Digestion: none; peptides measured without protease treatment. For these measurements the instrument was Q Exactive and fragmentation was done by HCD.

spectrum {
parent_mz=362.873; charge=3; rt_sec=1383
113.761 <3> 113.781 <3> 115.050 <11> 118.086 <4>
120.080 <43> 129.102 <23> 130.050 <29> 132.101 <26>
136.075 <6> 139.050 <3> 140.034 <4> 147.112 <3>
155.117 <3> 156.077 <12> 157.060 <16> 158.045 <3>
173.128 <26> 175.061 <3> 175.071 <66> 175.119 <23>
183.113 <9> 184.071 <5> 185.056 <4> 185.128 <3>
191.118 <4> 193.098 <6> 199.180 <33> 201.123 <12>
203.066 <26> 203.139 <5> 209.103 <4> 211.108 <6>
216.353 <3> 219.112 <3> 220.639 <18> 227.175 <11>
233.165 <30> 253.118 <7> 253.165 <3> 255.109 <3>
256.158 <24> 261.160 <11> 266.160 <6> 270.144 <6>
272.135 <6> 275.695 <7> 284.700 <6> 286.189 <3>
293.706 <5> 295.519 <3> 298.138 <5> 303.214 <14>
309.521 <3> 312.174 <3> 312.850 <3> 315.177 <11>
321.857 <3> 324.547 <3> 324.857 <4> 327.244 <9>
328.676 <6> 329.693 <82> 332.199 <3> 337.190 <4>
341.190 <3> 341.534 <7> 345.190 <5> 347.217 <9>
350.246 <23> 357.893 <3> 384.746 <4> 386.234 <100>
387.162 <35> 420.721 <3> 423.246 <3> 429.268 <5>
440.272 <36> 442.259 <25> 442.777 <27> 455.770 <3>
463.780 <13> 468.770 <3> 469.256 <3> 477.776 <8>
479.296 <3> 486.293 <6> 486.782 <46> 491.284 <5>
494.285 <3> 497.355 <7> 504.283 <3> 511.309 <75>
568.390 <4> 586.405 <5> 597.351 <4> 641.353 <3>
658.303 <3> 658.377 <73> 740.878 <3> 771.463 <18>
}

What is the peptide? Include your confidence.
DSLLFAHKR (99%)

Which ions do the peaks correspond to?
120.080,immonium F
173.128,SL-CO internal
175.071,a2+
175.119,y1+
183.113,SL-H2O internal
185.056,b2-H2O+
191.118,FA-CO internal
199.180,LL-CO internal
201.123,SL internal
203.066,b2+
209.103,AH internal
219.112,FA internal
220.639,y3++
227.175,LL internal
233.165,LF-CO internal
256.158,y4++
261.160,LF internal
266.160,HK internal
286.189,y2-NH3+
295.519,y7+++
298.138,b3-H2O+
303.214,y2+
329.693,y5++
332.199,LFA internal
386.234,y6++
423.246,y3-NH3+
440.272,y3+
442.777,y7++
469.256,LFAH internal
477.776,y8-NH3++
486.293,y8++
494.285,y4-NH3+
511.309,y4+
641.353,y5-NH3+
658.377,y5+
771.463,y6+